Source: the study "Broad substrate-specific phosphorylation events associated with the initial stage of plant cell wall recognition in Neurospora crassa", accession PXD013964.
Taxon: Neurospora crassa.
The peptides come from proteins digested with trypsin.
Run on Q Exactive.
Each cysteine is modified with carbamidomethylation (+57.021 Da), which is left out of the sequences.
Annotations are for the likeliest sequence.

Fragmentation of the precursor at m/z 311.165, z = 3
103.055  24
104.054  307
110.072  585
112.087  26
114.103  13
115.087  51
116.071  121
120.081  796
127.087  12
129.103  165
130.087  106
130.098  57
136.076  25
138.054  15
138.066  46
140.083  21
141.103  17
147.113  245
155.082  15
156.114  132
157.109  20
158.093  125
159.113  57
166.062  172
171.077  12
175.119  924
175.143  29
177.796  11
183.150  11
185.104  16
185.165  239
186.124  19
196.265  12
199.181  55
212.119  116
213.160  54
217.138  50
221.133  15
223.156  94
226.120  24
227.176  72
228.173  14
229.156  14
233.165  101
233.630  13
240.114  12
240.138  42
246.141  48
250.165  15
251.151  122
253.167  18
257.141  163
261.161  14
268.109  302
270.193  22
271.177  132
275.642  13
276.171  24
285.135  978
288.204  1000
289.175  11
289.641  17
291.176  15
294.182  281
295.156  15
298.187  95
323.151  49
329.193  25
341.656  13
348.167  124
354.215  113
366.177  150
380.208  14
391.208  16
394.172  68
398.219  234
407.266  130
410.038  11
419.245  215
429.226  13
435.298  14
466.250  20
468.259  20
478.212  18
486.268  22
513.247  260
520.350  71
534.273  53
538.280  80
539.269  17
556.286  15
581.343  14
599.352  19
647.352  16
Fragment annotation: 288.204 = y2 | 285.135 = b2 | 175.119 = y1 | 120.081 = immonium F | 110.072 = immonium H | 104.054 = immonium M | 513.247 = b4 | 398.219 = b3 | 419.245 = y3 | 257.141 = a2 | 366.177 = int. HLD | 271.177 = y2-NH3 | 158.093 = y1-NH3 | 251.151 = int. HL | 223.156 = int. HL-CO | 534.273 = y4 | 112.087 = immonium R-NH3 | 270.193 = y2-H2O | 157.109 = y1-H2O | 647.352 = y5 | 380.208 = b3-H2O
Ranking: {"FHLDMIR": "very strong"}
Explained intensity: 61% | Backbone bonds with an ion: 5 of 6 | From protein: Uncharacterized protein (NCU02972, Q1K949) | Species: Neurospora crassa | Stretches of unproven order: F1-H2